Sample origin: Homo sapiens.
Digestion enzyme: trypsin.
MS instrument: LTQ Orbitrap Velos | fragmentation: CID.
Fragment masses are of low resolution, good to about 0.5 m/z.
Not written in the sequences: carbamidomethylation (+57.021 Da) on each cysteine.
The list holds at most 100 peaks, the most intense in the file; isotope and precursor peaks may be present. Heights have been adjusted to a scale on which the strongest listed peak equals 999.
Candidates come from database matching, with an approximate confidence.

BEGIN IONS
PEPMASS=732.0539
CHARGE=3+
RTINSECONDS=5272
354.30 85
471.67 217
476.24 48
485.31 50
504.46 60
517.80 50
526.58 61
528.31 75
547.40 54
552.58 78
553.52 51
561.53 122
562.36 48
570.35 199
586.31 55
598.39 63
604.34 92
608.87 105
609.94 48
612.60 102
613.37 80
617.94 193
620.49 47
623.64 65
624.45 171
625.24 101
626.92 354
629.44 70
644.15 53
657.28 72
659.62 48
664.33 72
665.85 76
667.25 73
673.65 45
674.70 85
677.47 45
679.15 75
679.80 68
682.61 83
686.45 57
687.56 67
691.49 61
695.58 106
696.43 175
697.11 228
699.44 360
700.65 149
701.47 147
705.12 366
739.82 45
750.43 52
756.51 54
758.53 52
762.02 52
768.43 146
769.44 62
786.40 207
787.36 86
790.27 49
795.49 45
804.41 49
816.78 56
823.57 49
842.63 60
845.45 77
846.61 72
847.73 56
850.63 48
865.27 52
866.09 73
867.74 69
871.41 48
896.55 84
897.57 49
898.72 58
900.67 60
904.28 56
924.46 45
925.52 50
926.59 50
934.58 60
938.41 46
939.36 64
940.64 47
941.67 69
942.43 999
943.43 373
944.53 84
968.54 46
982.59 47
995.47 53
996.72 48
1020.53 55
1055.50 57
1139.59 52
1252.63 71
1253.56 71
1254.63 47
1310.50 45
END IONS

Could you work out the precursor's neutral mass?
From (m/z − 1.00728) × 3 we get 2193.140 Da.

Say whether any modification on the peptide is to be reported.
Yes, as follows: oxidation on M17 and a heavy SILAC label on K19.

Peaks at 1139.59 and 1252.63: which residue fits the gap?
Observed difference: 113.04. Matching residue: leucine or isoleucine (L/I). Residue mass: 113.08.

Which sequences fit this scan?
FSHLTSLPQQLPSQQLM[+15.9949]SK[+8.0142]
Est. probability: 0.99

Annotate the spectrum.
b(3)-H2O = 354.30; y(8)²⁺ = 471.67; b(10)-H2O²⁺ = 561.53; b(10)²⁺ = 570.35; b(5) = 586.31; b(11)-H2O²⁺ = 617.94; b(11)²⁺ = 626.92; y(12)²⁺ = 705.12; b(7)-H2O = 768.43; b(7)-H2O+i = 769.44; b(7) = 786.40; b(7)+i = 787.36; y(7) = 845.45; y(8) = 942.43; y(8)+i = 943.43; y(9) = 1055.50; b(10) = 1139.59; b(11) = 1252.63

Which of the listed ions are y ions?
y7, y8, y9 and y12.

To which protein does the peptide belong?
La-related protein 1 (LARP1, Q6PKG0), residues 579 to 597.

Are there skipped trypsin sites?
It has none.